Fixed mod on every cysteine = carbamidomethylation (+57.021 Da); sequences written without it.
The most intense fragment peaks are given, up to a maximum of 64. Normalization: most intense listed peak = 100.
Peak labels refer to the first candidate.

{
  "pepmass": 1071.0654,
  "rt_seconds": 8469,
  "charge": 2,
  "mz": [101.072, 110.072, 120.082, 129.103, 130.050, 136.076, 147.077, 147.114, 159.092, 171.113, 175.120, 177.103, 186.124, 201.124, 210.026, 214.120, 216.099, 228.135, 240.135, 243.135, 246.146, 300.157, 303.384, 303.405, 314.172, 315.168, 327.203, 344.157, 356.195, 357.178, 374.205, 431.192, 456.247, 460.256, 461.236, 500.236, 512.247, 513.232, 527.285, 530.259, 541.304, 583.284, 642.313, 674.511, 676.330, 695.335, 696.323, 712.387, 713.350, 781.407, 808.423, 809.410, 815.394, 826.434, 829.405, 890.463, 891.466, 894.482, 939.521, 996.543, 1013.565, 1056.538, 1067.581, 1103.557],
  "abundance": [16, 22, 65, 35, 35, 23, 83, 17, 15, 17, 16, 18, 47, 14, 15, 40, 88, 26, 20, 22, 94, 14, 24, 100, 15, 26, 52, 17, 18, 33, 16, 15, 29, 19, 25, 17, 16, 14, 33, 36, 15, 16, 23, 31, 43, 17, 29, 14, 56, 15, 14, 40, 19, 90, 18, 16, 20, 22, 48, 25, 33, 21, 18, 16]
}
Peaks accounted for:
147.08,y1
246.15,y2
374.21,y3
461.24,y4
676.33,y6
214.12,b2
327.20,b3
456.25,b4
527.29,b5
642.31,b6
713.35,b7
826.43,b8
939.52,b9
996.54,b10
1067.58,b11
130.05,y1-NH3
228.14,y2-H2O
356.20,y3-H2O
357.18,y3-NH3
829.41,y8-NH3
1056.54,y10-H2O
695.34,b7-H2O
696.32,b7-NH3
808.42,b8-H2O
809.41,b8-NH3
186.12,a2
171.11,internal LG
201.12,internal IS
216.10,internal SQ
243.14,internal LE
300.16,internal DAL
314.17,internal LEA
315.17,internal SQV
344.16,internal QSQ
431.19,internal SQSQ
101.07,immonium Q
Peptide: NVLEADALLGAIDGISQSQVQ
Est. probability: 99%
Mods: none
Elemental formula: C91H153N25O34
Calculated mass: 2140.1012 Da
Bond coverage: 15 of 20
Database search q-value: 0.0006
Measured neutral mass: 2140.116 Da
Peptide ends: one end was not made by the enzyme

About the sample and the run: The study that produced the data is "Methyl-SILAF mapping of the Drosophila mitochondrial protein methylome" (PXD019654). This one is from Drosophila melanogaster. The proteins were cleaved with trypsin. Acquired with HCD fragmentation.